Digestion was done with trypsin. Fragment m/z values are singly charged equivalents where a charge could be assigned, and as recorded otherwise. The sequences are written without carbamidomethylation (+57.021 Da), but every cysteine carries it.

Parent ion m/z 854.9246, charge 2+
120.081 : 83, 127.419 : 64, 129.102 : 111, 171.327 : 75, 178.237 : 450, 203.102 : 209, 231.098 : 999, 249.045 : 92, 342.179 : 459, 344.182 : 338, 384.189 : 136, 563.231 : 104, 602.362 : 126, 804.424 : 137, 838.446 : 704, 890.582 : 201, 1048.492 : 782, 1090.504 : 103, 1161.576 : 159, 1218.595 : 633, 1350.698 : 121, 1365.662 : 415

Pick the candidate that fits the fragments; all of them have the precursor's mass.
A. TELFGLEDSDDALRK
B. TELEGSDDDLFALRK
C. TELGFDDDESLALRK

Final answer: A, TELFGLEDSDDALRK.

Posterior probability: 0.99
Identified fragments:
b2+: 231.098
y9+: 1048.492
y11+: 1218.595
y12+: 1365.662
b3+: 344.182
a2+: 203.102
y10+: 1161.576
y7+: 804.424
y5+: 602.362
y1-H2O+: 129.102
Imm-F: 120.081